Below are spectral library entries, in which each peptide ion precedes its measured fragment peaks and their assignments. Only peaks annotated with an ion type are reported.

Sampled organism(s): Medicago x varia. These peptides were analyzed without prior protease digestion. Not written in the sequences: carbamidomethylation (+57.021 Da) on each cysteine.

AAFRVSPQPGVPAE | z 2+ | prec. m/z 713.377
148.06 [0.052] "y1"
219.10 [0.200] "y2"
254.15 [0.052] "int(PGV)"
298.14 [0.031] "y3-H2O"
316.15 [0.673] "y3"
446.25 [0.064] "b4"
569.29 [0.032] "y6"
604.36 [0.032] "a6"
615.33 [0.031] "b6-NH3"
632.35 [0.093] "b6"
829.47 [0.208] "a8"
840.44 [0.023] "b8-NH3"
857.46 [0.261] "b8"
983.54 [0.085] "a10"
1011.54 [0.219] "b10"
1082.61 [1.000] "a11"
1110.61 [0.121] "b11"
Probability: 99%

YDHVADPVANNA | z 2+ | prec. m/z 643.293
136.08 [0.119] "immonium Y"
169.13 [0.158] "int(PV-CO)"
186.09 [0.227] "y2-H2O"
187.07 [0.211] "y2-NH3"
197.13 [0.085] "int(PV)"
204.10 [0.199] "y2"
209.14 [0.102] "int(HV-CO)"
229.09 [0.106] "int(NN)"
237.13 [0.136] "int(HV)"
253.09 [0.106] "int(DH)"
301.11 [0.245] "y3-NH3"
351.15 [0.068] "b6 2+"
352.16 [0.067] "int(DHV)"
398.15 [0.186] "b3-H2O"
399.67 [0.129] "b7 2+"
416.16 [1.000] "b3"
423.20 [0.290] "int(DHVA)"
487.23 [0.152] "a4"
515.22 [0.321] "b4"
586.26 [0.188] "b5"
683.28 [0.272] "b6-H2O"
701.29 [0.903] "b6"
798.34 [0.263] "b7"
897.41 [0.103] "b8"
Probability: 99%